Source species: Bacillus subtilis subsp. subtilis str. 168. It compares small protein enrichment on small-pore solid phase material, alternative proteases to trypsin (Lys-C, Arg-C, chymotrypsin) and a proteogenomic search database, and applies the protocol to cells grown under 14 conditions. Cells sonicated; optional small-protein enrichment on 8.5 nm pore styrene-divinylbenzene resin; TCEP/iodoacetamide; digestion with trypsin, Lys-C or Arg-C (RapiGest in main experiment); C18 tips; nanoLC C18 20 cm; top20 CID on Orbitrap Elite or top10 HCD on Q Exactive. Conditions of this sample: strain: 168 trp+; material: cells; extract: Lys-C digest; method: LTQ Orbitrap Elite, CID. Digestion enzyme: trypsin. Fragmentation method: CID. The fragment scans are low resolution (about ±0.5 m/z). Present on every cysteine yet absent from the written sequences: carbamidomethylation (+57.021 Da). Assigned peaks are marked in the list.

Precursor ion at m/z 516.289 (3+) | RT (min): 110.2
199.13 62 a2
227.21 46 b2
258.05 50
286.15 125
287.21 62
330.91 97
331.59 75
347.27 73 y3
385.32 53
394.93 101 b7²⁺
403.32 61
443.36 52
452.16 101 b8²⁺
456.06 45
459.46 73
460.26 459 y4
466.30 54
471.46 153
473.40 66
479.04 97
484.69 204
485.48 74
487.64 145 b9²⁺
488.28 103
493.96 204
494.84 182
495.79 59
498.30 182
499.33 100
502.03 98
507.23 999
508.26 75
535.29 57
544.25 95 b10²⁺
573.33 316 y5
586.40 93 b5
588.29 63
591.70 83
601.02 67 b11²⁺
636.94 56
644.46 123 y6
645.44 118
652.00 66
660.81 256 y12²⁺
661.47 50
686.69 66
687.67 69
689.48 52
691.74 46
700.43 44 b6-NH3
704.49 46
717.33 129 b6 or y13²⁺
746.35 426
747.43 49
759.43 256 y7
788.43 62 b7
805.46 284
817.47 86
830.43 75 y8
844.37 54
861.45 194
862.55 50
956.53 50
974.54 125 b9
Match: LLTSK(carb)MADAILEAK (confidence 85%)
PTMs: carbamylation on K5 | Molecular formula: C67H119N17O22S | Calculated mass: 1545.8436 Da | Explained intensity: 33% | Cleavages seen: 8 of 13 | Organism: Bacillus subtilis